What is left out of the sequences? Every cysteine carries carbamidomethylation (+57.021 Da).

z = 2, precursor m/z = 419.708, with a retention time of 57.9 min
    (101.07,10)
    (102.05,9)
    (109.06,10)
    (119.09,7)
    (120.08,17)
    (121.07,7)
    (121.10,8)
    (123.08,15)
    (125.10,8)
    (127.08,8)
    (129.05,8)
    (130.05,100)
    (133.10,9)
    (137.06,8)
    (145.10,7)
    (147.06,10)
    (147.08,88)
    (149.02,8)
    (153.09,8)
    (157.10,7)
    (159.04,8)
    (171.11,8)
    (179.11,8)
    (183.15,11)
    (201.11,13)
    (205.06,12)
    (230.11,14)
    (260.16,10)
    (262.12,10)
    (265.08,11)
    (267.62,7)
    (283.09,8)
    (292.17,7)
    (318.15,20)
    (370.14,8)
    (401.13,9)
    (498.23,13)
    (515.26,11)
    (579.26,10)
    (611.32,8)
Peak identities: 147.08 -> y1+ +Q, 260.16 -> y2+ +I, 171.11 -> b2+ +LG, 318.15 -> b3+ +M(ox), 579.26 -> b5+ +FN, 130.05 -> y1-NH3+, 515.26 -> b5-CH4SO+, 205.06 -> GM(ox) internal, 262.12 -> FN internal, 101.07 -> Imm-Q, 120.08 -> Imm-F
Plausible peptides:
1. LGM(ox)FNIQ - fairly confident, 95%
Molecular formula: C37H59N9O11S; Calculated mass: 837.4055 Da; Matched intensity: 53%; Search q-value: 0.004; Protein: Alpha-1-antitrypsin (SERPINA1, P01009); Peptide ends: one end was not made by the enzyme; Order taken from the database: L1-G2, F4-N5

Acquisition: Species listed for the study: Mycobacterium tuberculosis and Homo sapiens. The proteins underwent trypsin digestion. Instrument: Q Exactive; fragmentation: HCD.